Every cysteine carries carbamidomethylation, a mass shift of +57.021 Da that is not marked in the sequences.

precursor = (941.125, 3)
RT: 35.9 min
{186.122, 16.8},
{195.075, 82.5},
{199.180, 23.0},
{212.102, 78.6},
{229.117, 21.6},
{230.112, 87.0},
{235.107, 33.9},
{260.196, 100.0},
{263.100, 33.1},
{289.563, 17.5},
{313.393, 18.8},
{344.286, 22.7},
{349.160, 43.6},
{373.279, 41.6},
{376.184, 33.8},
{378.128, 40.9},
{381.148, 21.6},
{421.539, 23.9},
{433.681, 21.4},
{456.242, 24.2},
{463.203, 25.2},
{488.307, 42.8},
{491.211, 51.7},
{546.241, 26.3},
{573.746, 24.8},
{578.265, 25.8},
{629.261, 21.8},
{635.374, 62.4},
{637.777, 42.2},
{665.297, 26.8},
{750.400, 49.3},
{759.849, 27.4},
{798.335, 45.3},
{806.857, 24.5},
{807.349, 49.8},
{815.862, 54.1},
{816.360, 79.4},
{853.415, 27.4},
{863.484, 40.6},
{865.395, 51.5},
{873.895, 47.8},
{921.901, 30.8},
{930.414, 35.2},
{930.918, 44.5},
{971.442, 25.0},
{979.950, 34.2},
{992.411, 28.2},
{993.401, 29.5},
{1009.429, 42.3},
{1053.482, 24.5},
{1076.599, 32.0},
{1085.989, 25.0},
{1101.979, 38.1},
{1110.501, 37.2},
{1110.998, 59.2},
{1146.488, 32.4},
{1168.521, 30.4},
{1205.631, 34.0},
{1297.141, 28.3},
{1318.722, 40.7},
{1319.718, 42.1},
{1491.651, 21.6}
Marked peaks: b2-H2O+ = 212.10, b2+ = 230.11, y2+ = 260.20, int. PNH = 349.16, y3+ = 373.28, int. LDF = 376.18, int. DFD = 378.13, int. QDH = 381.15, int. LENV = 456.24, int. PNHN = 463.20, y4+ = 488.31, int. LDFD = 491.21, b5+ = 578.27, y5+ = 635.37, int. PNHNTT = 665.30, y6+ = 750.40, y7+ = 863.48, b16-NH3++ = 921.90, b16++ = 930.41, b16++ iso1 = 930.92, b17-NH3++ = 971.44, b17++ = 979.95, y9+ = 1076.60, y10+ = 1205.63, y11+ = 1318.72, y11+ iso1 = 1319.72
Possible peptides:
  TQPNHNTTTQDHQLENVLDFDIIK 0.99
Chemical formula: C121H189N35O43
Theoretical neutral mass: 2820.3678 Da
Protein match: Glutamate synthase [NADPH] large chain (Fjoh_2161, A5FHX7)
Location: 1232-1255

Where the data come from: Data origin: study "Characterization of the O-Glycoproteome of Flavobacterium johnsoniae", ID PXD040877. The sample analysed here came from Flavobacterium johnsoniae UW101. Sample details: strain: UW101; material: soluble fraction; extract: SDS-PAGE gel bands, trypsin digest. Digestion: trypsin. Instrument used: Orbitrap Fusion Lumos.